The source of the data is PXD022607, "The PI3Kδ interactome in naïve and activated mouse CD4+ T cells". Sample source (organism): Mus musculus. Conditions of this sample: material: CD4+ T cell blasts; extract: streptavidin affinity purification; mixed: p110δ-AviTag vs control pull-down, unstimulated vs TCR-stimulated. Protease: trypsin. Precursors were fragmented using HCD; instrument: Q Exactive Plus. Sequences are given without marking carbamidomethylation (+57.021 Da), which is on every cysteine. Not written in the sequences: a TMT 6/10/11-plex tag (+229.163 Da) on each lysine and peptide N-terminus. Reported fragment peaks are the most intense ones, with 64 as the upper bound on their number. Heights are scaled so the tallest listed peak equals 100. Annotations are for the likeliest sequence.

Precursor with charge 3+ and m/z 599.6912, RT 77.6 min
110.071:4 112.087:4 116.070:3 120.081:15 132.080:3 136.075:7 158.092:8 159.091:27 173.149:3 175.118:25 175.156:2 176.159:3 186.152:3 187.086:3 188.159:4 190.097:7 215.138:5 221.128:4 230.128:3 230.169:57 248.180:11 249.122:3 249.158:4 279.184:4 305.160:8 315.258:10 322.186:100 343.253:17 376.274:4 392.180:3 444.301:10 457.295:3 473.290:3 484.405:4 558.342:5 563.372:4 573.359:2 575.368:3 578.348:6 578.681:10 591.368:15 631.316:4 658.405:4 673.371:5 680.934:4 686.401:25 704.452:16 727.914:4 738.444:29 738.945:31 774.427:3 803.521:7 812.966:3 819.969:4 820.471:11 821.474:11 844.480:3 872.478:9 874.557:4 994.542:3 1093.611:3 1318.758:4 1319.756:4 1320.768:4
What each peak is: y1 +R = 175.118; y2 +F = 322.186; y6 = 994.542; y7 +V = 1093.611; y10++ +TFL = 727.914; b1 +L = 343.253; b2 +T = 444.301; b3 +F = 591.368; b4 +L = 704.452; b5 +V = 803.521; b6 +A = 874.557; b8++ +Q(+0.98)K = 680.934; b9++ +D = 738.444; y1-NH3 = 158.092; y2-NH3 = 305.160; b3-H2O = 573.359; a1 = 315.258; a3 = 563.372; int. TF-CO = 221.128; int. TF = 249.122; int. KD = 473.290; int. AQ(+0.98)K = 558.342; int. AQ(+0.98)KD = 673.371; imm R-NH3 = 112.087; imm F = 120.081; tag ion = 230.169; b9++ 13C = 738.945
Rank 1: LTFLVAQ(+0.98)KDFR, probability 0.98
Modified residues: deamidation on Q7
Elemental formula: C79[13C]8H139N17[15N]2O21
Calculated monoisotopic mass: 1796.0602 Da
Share of listed intensity explained: 65%
Cleavages seen: 9 of 10
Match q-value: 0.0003
From protein: Acetyl-CoA carboxylase 1 (Acaca, Q5SWU9)
Location: 1326-1336
Order taken from the database: Q7-K8